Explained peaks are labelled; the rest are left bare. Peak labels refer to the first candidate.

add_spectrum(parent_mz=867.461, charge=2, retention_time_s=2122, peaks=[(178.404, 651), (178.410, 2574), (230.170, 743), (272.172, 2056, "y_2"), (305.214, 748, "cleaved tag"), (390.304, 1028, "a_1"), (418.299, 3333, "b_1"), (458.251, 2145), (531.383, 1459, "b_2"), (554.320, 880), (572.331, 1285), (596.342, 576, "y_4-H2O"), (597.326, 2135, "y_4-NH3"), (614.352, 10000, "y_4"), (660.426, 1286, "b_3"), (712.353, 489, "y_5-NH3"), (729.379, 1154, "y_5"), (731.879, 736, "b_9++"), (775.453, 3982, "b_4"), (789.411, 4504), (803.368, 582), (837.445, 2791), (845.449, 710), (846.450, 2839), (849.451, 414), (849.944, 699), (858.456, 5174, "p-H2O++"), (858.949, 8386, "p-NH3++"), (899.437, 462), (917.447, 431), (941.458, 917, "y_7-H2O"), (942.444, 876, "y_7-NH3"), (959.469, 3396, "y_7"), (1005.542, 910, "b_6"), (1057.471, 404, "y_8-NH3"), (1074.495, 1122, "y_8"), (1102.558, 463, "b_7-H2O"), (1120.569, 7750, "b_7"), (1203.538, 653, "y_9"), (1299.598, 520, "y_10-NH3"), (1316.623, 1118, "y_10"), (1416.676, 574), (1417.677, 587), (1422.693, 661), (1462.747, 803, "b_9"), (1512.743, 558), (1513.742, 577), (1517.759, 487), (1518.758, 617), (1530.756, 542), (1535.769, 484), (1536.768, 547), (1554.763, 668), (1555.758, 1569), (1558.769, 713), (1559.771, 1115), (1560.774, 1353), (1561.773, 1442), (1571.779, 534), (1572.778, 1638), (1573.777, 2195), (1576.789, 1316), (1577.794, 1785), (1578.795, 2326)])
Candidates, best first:
* [TMTpro]-LIEDTEDWRPR (confident, 99%)
Modifications: a TMTpro tag on the N-terminus; Calculated mass: 1732.9069 Da; Explained intensity: 58%; Bonds covered: 7 of 10; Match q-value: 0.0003; Protein match: PDZ and LIM domain protein 5 (PDLIM5, Q96HC4); Location: 264-274; Taxon: Homo sapiens; Observed mass: 1732.907 Da; Residues the ladder does not order: T5-E6, W8-R9, P10-R11

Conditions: The sample material stems from Homo sapiens. Sample conditions: strain: HCT116; material: cell lysate; extract: soluble fraction after 48-58 °C heat gradient; multiplexed treatments: water control, O-acetyl-ADP-ribose, ADP-ribose, nicotinamide, NAD, AMP (1 mM each). Proteolysis was carried out with trypsin. The instrument was Orbitrap Fusion Lumos, and the fragmentation method was HCD.